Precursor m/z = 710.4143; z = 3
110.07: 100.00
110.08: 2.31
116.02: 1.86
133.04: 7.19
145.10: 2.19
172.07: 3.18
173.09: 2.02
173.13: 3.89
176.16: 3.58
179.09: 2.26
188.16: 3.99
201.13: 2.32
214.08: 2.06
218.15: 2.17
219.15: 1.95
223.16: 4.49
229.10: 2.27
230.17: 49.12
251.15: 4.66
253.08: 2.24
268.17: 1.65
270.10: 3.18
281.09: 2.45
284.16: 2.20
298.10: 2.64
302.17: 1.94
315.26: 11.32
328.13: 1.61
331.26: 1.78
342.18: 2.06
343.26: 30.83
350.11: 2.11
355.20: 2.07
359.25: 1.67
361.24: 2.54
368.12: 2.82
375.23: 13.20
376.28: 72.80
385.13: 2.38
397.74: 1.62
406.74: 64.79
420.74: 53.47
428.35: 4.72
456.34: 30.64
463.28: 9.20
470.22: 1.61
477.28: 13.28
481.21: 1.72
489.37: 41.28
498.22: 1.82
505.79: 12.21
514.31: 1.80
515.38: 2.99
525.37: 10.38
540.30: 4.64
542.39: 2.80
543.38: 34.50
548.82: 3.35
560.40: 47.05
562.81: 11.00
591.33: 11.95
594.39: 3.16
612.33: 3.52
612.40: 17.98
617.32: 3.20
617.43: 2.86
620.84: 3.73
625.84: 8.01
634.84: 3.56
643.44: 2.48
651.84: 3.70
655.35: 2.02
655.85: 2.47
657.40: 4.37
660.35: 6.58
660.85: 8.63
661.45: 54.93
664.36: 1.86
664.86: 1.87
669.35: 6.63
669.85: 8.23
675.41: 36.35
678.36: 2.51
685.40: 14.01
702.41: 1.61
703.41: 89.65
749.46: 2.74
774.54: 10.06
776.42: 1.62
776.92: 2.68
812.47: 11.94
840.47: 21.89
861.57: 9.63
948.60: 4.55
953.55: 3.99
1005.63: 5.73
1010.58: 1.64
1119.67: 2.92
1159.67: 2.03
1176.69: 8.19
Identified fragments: {"y1 +K[TMT6plex]": 376.28, "y2 +I": 489.37, "y3 +A": 560.40, "y4 +T": 661.45, "y5 +I": 774.54, "y6 +S": 861.57, "y7 +S": 948.60, "y8 +G": 1005.63, "y9 +N": 1119.67, "y10 +G": 1176.69, "b1 +[TMT6plex]-L": 343.26, "b2 +I": 456.34, "b3 +S": 543.38, "b4 +C[Carbamidomethyl]": 703.41, "b5 +H": 840.47, "b5++": 420.74, "b6 +L": 953.55, "b6++": 477.28, "b7 +G": 1010.58, "b7++": 505.79, "b8++ +N": 562.81, "b9++ +G": 591.33, "b10++ +S": 634.84, "b11++ +S": 678.36, "y1-NH3": 359.25, "y3-H2O": 542.39, "y4-H2O": 643.44, "y10-NH3": 1159.67, "b3-H2O": 525.37, "b4-H2O": 685.40, "b10-H2O++": 625.84, "b11-H2O++": 669.35, "b13-H2O++": 776.42, "a1": 315.26, "a2": 428.35, "a3": 515.38, "a4": 675.41, "a5": 812.47, "int(TA-CO)": 145.10, "int(GN)": 172.07, "int(TA)": 173.09, "int(IS-CO)": 173.13, "int(IS)": 201.13, "int(HL-CO)": 223.16, "int(GNG)": 229.10, "int(HL)": 251.15, "int(C[Carbamidomethyl]H-CO)": 270.10, "int(SIT-H2O)": 284.16, "int(C[Carbamidomethyl]H)": 298.10, "int(SIT)": 302.17, "int(LGNG)": 342.18, "int(SC[Carbamidomethyl]H)": 385.13, "int(ISC[Carbamidomethyl]H)": 498.22, "imm. H": 110.07, "imm. C(cam)": 133.04, "cleaved tag": 230.17, "b11-H2O++ isotope": 669.85, "b13-H2O++ isotope": 776.92}
Putative peptide: [TMT6plex]-LISC[Carbamidomethyl]HLGNGSSITAIK[TMT6plex]
Confidence: very strong, 99%
Mods: a TMT 6/10/11-plex tag on the N-terminus, carbamidomethylation on C4 and a TMT 6/10/11-plex tag on K16; Molecular formula: C87[13C]8H163N23[15N]2O27S; Monoisotopic mass: 2128.2080 Da; Matched intensity: 81%; Cleavages seen: 15 of 15; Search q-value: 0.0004; Taxon: Desulfitobacterium hafniense; Order not shown by the fragments: none

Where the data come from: This sample is of Desulfitobacterium hafniense DCB-2 origin. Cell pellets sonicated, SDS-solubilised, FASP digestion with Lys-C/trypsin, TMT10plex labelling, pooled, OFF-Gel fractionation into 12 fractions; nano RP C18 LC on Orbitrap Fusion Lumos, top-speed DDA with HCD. Experimental condition: strain: DCB-2; material: cells; extract: OFF-Gel peptide fraction; fraction: 12. Cleaved with trypsin. Fragmentation: HCD; instrument: Orbitrap Fusion Lumos.